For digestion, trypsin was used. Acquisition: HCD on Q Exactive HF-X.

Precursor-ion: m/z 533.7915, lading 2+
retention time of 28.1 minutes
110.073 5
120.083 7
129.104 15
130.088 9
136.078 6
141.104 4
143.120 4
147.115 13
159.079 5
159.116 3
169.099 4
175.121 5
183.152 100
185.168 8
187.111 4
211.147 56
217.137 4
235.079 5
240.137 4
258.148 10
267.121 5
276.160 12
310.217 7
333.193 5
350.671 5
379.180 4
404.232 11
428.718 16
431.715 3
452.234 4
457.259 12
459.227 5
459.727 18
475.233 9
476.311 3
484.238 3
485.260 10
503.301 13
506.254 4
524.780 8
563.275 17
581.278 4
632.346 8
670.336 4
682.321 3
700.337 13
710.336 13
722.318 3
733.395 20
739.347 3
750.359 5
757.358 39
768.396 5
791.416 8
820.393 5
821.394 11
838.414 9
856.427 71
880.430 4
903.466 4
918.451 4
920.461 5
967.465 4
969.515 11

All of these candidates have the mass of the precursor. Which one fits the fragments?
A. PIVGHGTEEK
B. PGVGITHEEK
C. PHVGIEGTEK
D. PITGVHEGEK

Choice A (PIVGHGTEEK). Matching the b and y ions to the spectrum gives 16 for A, 6 for B, 7 for C and 9 for D.

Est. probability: 0.90
Annotated peaks:
- imm H, 110.073
- y(1)-H2O, 129.104
- y(1)-NH3, 130.088
- y(1), 147.115
- internal GT, 159.079
- a(2), 183.152
- b(2), 211.147
- y(2)-H2O, 258.148
- y(2), 276.160
- b(3), 310.217
- y(6)++, 350.671
- y(7)++, 379.180
- y(8)++, 428.718
- y(9)++, 485.260
- y(4), 506.254
- p-H2O++, 524.780
- y(5), 563.275
- y(6)-H2O, 682.321
- y(6), 700.337
- y(7)-H2O, 739.347
- y(7), 757.358
- b(8), 791.416
- y(8)-H2O, 838.414
- y(8), 856.427
- b(9), 920.461
- y(9), 969.515